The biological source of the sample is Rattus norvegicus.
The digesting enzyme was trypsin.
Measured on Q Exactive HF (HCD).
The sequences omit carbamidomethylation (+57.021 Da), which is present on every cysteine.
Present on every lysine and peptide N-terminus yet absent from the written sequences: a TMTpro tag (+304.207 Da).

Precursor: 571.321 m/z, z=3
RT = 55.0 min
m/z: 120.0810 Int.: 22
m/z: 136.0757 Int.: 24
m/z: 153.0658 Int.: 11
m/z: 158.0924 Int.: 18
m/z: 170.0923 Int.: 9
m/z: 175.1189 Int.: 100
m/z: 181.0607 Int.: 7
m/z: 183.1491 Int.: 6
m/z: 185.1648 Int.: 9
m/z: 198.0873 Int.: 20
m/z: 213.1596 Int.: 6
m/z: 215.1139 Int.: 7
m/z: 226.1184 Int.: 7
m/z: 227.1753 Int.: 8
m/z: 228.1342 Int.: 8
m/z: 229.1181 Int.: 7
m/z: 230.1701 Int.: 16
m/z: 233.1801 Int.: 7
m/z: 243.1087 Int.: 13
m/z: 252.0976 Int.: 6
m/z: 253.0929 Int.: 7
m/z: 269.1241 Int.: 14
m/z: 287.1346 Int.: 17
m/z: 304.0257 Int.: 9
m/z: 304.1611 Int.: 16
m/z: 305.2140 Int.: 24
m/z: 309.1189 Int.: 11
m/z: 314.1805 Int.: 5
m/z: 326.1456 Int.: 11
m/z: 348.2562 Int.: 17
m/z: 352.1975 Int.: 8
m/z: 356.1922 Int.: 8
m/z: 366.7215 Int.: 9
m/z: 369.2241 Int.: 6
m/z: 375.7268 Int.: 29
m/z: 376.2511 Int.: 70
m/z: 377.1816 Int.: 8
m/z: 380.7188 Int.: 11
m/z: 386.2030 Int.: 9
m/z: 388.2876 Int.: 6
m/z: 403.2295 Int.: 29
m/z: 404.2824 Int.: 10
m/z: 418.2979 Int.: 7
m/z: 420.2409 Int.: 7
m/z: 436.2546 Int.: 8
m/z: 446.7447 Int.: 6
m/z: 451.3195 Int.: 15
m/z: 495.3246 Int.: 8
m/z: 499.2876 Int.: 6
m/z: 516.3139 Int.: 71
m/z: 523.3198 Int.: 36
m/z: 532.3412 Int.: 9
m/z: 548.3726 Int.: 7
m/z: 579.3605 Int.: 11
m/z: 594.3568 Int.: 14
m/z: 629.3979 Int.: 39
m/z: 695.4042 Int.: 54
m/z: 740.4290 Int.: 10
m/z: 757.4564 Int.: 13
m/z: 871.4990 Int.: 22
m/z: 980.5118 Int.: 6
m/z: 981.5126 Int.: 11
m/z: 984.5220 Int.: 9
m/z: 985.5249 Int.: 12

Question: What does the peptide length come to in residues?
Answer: Residues: 12.

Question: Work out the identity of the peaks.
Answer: {"y_1 +R": 175.12, "y_3 +PP": 369.22, "y_5 +PL": 579.36, "b_1 +V": 404.28, "b_2 +Q": 532.34, "b_3 +Y": 695.40, "y_1-NH3": 158.09, "y_3-NH3": 352.20, "imm. Y": 136.08, "intact tag": 305.21}

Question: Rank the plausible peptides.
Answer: VQYSHDVPLPPR
Confidence in the match: 0.95

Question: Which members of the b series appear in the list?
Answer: b1, b2 and b3.

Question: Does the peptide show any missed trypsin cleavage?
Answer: None were missed.

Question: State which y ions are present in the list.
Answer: y1, y3 and y5.